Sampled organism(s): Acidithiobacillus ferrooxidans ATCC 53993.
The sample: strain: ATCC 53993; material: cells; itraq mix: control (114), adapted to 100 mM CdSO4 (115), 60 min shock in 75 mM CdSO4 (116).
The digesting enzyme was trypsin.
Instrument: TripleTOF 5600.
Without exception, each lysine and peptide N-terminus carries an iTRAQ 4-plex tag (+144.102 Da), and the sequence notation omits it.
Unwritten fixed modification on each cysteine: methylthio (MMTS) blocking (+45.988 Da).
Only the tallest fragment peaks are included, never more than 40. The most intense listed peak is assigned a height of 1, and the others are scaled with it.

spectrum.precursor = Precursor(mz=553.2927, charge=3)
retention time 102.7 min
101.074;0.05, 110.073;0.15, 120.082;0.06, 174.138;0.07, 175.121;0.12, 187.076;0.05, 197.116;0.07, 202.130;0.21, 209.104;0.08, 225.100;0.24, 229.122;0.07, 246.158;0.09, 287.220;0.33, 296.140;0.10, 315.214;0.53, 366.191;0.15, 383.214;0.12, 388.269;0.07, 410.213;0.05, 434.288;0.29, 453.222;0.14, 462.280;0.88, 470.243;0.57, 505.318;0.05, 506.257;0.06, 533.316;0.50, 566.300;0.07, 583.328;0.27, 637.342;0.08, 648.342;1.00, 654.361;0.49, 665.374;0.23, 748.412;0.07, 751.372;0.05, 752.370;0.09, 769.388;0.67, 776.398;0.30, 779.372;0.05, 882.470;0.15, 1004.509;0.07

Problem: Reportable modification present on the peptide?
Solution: No, none.

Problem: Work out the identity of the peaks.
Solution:
175.121 y1 +R
246.158 y2 +A
383.214 y3 +H
470.243 y4 +S
583.328 y5 +I
654.361 y6 +A
769.388 y7 +D
882.470 y8 +L
202.130 b1 +G
315.214 b2 +I
462.280 b3 +F
533.316 b4 +A
648.342 b5 +D
776.398 b6 +Q
1004.509 b8 +LD
366.191 y3-NH3
453.222 y4-NH3
566.300 y5-NH3
637.342 y6-NH3
751.372 y7-H2O
752.370 y7-NH3
174.138 a1
287.220 a2
434.288 a3
505.318 a4
110.073 imm(H)
120.082 imm(F)

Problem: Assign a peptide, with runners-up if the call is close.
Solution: GIFADQLDAISHAR, confident, 99%

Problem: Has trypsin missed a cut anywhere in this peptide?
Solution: No site was missed.

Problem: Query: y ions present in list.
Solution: y1, y2, y3, y4, y5, y6, y7 and y8.